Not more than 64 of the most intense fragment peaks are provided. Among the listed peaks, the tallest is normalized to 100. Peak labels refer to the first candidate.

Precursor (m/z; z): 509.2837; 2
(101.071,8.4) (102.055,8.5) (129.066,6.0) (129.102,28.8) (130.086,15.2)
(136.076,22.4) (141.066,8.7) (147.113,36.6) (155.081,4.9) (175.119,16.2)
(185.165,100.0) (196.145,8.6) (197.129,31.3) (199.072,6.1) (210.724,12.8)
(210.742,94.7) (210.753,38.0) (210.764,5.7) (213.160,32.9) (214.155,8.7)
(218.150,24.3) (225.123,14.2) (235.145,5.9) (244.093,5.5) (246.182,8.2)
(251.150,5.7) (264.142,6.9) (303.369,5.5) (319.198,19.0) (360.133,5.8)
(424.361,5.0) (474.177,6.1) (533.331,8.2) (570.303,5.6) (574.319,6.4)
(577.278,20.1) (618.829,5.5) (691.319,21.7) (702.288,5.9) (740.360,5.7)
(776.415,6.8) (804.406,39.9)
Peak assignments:
- 147.113: y1 +K
- 218.150: y2 +A
- 319.198: y3 +T
- 533.331: y5 +TI
- 776.415: y8 +DGA
- 129.102: y1-H2O
- 130.086: y1-NH3
- 225.123: b2-NH3
- 101.071: a1
- 214.155: a2
Putative IDs:
1) QLDGATITAK [0.95]
Elemental formula: C43H76N12O16
Calculated monoisotopic mass: 1016.5502 Da
Precursor mass error: +2.6 ppm
Matched intensity: 23%
Cleavages seen: 5 of 9
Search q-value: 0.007

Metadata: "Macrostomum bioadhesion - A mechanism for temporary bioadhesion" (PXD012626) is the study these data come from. This one is from Macrostomum lignano. Sample conditions: strain: DV1; material: tail tissue; extract: deglycosylated. enzyme=trypsin. Setup: Q Exactive, HCD.